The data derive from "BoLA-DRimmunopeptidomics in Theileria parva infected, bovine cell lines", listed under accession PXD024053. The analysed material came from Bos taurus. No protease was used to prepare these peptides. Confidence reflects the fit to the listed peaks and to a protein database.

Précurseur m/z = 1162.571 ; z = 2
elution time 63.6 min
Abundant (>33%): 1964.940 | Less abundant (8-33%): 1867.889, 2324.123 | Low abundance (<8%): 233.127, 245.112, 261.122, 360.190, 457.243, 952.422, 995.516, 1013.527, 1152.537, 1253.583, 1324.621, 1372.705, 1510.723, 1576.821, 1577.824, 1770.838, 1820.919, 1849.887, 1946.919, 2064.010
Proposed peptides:
1) YPVPPPYSVATSLPTYDEAEK	probable, 90%
Modified residues: none
Theoretical neutral mass: 2323.1260 Da
Share of listed intensity explained: 95%
Bonds covered: 9 of 20
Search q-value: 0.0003
Protein match: Nedd4 family interacting protein 2 (NDFIP2, F1ML71)
Position in protein: 204-224
Precursor neutral mass: 2323.127 Da
Peak identities:
952.422: y8
1152.537: y10
1253.583: y11
1324.621: y12
1510.723: y14
1770.838: y16
1867.889: y17
1964.940: y18
2064.010: y19
261.122: b2
360.190: b3
457.243: b4
1372.705: b13
1849.887: y17-H2O
1946.919: y18-H2O
233.127: a2
2324.123: precursor